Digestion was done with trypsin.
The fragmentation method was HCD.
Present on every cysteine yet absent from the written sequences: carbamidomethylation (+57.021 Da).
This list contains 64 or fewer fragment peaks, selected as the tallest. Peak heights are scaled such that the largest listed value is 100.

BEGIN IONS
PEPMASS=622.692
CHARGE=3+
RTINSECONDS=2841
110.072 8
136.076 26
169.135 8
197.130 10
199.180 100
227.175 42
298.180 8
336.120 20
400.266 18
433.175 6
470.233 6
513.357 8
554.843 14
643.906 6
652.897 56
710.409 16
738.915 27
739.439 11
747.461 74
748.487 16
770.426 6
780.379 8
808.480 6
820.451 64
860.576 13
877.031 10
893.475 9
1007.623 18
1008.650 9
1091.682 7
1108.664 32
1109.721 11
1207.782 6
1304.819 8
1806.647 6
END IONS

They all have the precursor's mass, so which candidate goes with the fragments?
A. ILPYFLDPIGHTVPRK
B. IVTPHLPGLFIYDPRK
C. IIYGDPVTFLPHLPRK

It's C: IIYGDPVTFLPHLPRK. Matched b and y ions per candidate: 3 for A, 1 for B and 11 for C.

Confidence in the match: almost certain, 99%
Annotation: y3 400.266, y4 513.357, y6 747.461, y8 1007.623, y9 1108.664, y9++ 554.843, y11++ 652.897, y12++ 710.409, y13++ 738.915, y14++ 820.451, b2 227.175, a2 199.180, internal PV-CO 169.135, internal PV 197.130, internal YGD 336.120, internal YGDP 433.175, immonium H 110.072, immonium Y 136.076